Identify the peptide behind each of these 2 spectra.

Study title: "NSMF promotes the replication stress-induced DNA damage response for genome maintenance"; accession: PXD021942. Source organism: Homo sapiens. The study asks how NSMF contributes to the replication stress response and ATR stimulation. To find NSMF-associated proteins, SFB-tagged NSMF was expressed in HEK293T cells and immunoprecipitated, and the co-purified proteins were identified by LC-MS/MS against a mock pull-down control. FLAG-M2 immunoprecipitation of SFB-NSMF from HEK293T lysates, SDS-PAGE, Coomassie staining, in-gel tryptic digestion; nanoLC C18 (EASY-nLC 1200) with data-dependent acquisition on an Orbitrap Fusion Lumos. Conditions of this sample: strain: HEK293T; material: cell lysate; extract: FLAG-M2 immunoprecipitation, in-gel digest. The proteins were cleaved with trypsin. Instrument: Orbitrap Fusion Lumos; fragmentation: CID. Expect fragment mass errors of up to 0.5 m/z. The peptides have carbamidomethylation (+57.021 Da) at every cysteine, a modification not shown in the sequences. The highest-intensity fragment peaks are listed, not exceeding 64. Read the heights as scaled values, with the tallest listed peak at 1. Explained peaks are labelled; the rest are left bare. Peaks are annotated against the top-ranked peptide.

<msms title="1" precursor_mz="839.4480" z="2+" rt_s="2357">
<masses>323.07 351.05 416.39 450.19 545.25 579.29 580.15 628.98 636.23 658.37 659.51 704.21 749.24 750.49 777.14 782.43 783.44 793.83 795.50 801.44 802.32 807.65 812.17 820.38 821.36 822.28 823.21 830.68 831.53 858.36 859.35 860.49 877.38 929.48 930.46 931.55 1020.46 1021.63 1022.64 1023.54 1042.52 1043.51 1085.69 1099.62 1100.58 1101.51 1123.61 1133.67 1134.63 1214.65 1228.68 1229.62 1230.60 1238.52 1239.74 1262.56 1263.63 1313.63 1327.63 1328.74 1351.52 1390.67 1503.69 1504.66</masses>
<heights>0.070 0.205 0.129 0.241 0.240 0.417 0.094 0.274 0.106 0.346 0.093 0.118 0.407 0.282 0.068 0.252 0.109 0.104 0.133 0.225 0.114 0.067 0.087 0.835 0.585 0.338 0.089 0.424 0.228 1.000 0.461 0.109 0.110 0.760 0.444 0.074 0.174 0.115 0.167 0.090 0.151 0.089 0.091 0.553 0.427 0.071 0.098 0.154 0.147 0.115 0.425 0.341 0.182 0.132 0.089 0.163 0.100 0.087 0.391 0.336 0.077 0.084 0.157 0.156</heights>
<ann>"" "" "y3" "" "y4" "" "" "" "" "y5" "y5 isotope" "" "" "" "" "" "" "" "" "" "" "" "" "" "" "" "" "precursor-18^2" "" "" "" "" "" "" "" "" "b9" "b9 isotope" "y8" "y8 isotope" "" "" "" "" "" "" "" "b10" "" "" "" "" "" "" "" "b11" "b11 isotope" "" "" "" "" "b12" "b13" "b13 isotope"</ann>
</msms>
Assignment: RELGSLNSYLEQLR, 0.90
Calculated mass: 1676.8846 Da | Cleavages seen: 6 of 13 | Observed mass: 1676.881 Da

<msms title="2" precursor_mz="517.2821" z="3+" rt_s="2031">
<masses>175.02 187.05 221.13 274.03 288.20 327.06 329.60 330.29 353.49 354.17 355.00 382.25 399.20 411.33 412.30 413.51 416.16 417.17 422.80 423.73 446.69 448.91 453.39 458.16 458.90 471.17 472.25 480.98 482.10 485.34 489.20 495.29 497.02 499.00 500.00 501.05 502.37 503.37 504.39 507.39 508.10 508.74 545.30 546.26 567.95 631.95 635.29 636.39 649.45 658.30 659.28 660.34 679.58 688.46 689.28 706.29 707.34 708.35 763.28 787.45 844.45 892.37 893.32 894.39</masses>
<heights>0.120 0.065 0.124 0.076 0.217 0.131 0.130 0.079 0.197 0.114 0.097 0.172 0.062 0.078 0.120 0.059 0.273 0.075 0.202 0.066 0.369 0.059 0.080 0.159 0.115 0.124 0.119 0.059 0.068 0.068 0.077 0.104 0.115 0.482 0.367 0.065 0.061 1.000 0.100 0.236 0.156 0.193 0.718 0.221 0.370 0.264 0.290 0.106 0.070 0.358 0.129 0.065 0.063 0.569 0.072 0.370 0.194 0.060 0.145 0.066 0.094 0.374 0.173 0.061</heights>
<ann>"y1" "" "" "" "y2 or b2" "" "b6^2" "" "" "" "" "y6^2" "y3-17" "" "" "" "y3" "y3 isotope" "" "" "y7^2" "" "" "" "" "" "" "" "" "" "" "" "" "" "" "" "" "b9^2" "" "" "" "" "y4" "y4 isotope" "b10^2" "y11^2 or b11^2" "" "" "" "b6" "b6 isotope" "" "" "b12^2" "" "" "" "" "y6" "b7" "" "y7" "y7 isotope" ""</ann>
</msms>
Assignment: TWSLLGEMSEKLR, 0.95
Calculated mass: 1548.7970 Da | Cleavages seen: 5 of 12 | Observed mass: 1548.824 Da